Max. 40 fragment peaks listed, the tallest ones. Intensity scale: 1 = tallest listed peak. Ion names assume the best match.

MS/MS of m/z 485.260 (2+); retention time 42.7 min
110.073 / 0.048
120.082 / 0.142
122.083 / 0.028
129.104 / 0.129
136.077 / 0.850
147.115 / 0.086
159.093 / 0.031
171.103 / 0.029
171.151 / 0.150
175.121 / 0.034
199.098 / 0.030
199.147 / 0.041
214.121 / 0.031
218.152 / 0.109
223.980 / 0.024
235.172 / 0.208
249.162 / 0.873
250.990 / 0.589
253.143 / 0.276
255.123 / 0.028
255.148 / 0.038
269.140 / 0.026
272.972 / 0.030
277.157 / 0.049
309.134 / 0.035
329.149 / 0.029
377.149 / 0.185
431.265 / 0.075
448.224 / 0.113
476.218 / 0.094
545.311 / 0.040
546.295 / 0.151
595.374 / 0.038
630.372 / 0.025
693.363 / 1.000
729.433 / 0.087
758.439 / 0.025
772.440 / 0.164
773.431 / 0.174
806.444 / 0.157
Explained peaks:
m/z 147.115: y1 +K
m/z 218.152: y2 +A
m/z 431.265: y4 +NV
m/z 546.295: y5 +D
m/z 693.363: y6 +F
m/z 806.444: y7 +I
m/z 277.157: b2 +YI
m/z 129.104: y1-H2O
m/z 249.162: a2
m/z 214.121: int. NV
m/z 329.149: int. DNV
m/z 377.149: int. FDN
m/z 476.218: int. FDNV
m/z 120.082: imm. F
m/z 136.077: imm. Y
Ranking: {"YIFDNVAK": "more likely than not, 80%", "YLFDGRAK": "less likely, 5%"}
Observed mass: 968.505 Da

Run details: The sample was obtained from Homo sapiens. The spectra were recorded with HCD fragmentation.